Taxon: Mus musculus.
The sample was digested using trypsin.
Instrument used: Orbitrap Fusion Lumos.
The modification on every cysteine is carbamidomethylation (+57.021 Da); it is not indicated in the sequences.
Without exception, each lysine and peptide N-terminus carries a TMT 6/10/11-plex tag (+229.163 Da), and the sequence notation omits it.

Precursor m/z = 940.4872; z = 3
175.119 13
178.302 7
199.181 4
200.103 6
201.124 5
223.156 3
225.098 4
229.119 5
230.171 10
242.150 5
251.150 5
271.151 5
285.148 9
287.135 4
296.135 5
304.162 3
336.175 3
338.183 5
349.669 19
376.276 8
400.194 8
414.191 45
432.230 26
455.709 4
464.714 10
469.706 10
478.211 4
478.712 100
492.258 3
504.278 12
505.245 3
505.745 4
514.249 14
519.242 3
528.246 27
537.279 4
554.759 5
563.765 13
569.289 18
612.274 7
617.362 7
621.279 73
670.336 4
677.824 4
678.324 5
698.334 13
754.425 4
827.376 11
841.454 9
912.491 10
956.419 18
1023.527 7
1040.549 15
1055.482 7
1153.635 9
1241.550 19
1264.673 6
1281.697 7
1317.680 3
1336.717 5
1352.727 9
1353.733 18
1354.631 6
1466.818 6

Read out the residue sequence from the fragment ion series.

Precursor: m/z 940.4872; charge: 3+; neutral mass: 2818.440 Da.

y series, reading in from the C-terminus, initial value water plus a proton (19.018):
y1 175.119: +156.101 = R
y2 304.162: +129.043 = E
y4 504.278: +200.116 = a gap, perhaps L/I + S, or T + V
y5 617.362: +113.084 = L/I
y6 754.425: +137.063 = H
y7 841.454: +87.029 = S
y8 912.491: +71.037 = A
y9 1040.549: +128.058 = Q
y10 1153.635: +113.086 = L/I
y11 1281.697: +128.062 = Q
y12 1352.727: +71.030 = A
Delta mass, final y ion to intact peptide (MH+): 1466.72 = a gap that this step does not resolve

With a proton (1.007) as the starting point, the b ladder from the N-terminus reads:
b2 432.230: +431.223 = a gap, perhaps A + M, or D + S, after taking off the terminal +229.16
b3 569.289: +137.059 = H
b4 698.334: +129.045 = E
b5 827.376: +129.042 = E
b6 956.419: +129.043 = E
b7 1055.482: +99.063 = V
b ion 1241.550: +186.068 = a gap, perhaps W, or A + D, or E + G
b ion 1354.631: +113.081 = L/I

The complement of y 1352.727 lies 113.10 from b 1354.631: L/I

The steps fix {431.223}HEEEV{186.068}LLAQLQASHL{200.116}ER, where a mass stands for residues that they leave open. Leu and Ile weigh the same, so both are written L.

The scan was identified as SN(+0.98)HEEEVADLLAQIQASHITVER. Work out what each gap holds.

Gap 431.223 -> (+229.16)-SN(+0.98) (431.222)
Gap 186.068 -> AD (186.064)
Gap 200.116 -> TV (200.116)
Peptide mass: 2818.430 Da (calculated).

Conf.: confident
Fragment ions: b6(2+) (478.712); b9(2+) (621.279); b5(2+) (414.191); b7(2+) (528.246); b2 (432.230); b9 (1241.550); b4(2+) (349.669); b6 (956.419); b3 (569.289); y9 (1040.549); b8(2+) (563.765); b4 (698.334); y1 (175.119); y4 (504.278); b5 (827.376); y8 (912.491); intact tag (230.171); b6-H2O(2+) (469.706); y10 (1153.635); y7 (841.454); y12 (1352.727); b3(2+) (285.148); y5 (617.362); b7 (1055.482); y9-NH3 (1023.527); y11 (1281.697); b9-H2O(2+) (612.274); internal AQ (200.103); b10 (1354.631); y11-NH3 (1264.673); b8-H2O(2+) (554.759); internal EV (229.119); internal QI (242.150); internal ASH (296.135); internal SHI (338.183); b10(2+)+i (678.324); internal HI (251.150); internal TV (201.124); a4 (670.336); internal SH (225.098); b10(2+) (677.824); y2-NH3 (287.135); y6 (754.425); y2 (304.162); internal HI-CO (223.156); b7-H2O(2+) (519.242)